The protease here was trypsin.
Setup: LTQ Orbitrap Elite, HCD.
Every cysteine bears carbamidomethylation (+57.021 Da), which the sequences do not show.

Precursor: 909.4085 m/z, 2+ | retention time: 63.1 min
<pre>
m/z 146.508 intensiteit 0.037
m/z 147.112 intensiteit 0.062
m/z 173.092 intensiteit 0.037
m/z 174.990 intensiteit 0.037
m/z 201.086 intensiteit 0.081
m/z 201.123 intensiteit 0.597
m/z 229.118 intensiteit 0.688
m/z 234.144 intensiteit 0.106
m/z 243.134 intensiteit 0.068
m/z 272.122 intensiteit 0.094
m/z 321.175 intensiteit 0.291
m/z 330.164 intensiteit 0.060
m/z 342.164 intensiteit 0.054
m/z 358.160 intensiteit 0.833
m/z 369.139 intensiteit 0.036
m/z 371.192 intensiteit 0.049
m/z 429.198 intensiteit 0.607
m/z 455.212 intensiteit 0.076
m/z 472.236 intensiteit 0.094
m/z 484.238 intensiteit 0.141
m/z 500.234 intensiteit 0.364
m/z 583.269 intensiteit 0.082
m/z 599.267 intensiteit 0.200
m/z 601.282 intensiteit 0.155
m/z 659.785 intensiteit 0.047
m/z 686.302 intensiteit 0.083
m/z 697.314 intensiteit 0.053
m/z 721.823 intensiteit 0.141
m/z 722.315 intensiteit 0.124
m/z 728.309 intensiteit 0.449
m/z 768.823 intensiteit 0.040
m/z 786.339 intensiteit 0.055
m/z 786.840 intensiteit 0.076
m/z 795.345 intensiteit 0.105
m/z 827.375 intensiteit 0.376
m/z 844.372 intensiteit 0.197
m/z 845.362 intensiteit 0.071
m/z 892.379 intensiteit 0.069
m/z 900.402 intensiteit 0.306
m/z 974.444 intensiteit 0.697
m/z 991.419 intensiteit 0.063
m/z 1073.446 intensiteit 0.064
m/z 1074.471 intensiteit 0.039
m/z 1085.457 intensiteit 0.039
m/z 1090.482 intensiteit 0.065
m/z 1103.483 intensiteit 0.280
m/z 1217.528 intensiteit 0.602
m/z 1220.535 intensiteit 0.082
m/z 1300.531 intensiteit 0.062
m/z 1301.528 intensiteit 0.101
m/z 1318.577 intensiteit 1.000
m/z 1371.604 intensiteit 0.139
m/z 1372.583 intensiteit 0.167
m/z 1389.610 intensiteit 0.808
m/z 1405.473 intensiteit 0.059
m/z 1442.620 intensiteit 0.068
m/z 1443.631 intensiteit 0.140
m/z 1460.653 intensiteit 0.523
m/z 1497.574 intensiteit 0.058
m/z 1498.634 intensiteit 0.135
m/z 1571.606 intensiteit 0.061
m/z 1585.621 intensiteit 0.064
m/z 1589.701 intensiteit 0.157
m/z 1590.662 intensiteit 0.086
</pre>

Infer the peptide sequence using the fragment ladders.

For the precursor at m/z 909.4085 in charge state 2+, the neutral mass is 1816.802 Da.

Reading the y ions from the C-terminus, with water plus a proton (19.018) as the start:
y1 147.112: +128.094 = K
y2 234.144: +87.032 = S
y3 321.175: +87.031 = S
y4 484.238: +163.063 = Y
y5 599.267: +115.029 = D
y6 728.309: +129.042 = E
y7 827.375: +99.066 = V
y8 974.444: +147.069 = F
y9 1103.483: +129.039 = E
y10 1217.528: +114.045 = N
y11 1318.577: +101.049 = T
y12 1389.610: +71.033 = A
y13 1460.653: +71.043 = A
y14 1589.701: +129.048 = E
How far from the last y ion to MH+? 228.11 = perhaps D + L/I, or E + V, or M + P (order unknown)

b series read N-terminus first; origin at a proton (1.007):
b2 229.118: +228.111 = perhaps D + L/I, or E + V, or M + P (order unknown)
b3 358.160: +129.042 = E
b4 429.198: +71.038 = A
b5 500.234: +71.036 = A
b6 601.282: +101.048 = T
b8 844.372: +243.090 = perhaps D + Q, or E + N, or G + W (order unknown)

Result: [228.111 Da]EAATNEFVEDYSSK, incomplete where a mass is shown.

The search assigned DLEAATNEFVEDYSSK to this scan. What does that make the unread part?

Gap 228.111 -> DL (228.111)
Whole peptide: calculated 1816.800 Da, measured 1816.802.

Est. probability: 99%
Peak annotations: y11 = 1318.577, b3 = 358.160, y12 = 1389.610, y8 = 974.444, b2 = 229.118, b4 = 429.198, y10 = 1217.528, a2 = 201.123, y13 = 1460.653, y6 = 728.309, y7 = 827.375, b5 = 500.234, prec-H2O(2+) = 900.402, y3 = 321.175, y9 = 1103.483, y5 = 599.267, b8 = 844.372, y12-NH3 = 1372.583, y14 = 1589.701, b6 = 601.282, y13-H2O(2+) = 721.823, y4 = 484.238, y13-NH3 = 1443.631, y12-H2O = 1371.604, y13-NH3(2+) = 722.315, y2 = 234.144, y14(2+) = 795.345, int. EAA = 272.122, a5 = 472.236, y12-H2O(2+) = 686.302, b6-H2O = 583.269, int. EA = 201.086, y14-NH3(2+) = 786.840, int. LE = 243.134, y1 = 147.112, a3 = 330.164, y14-H2O(2+) = 786.339, b7-H2O = 697.314, y11(2+) = 659.785, int. AT = 173.092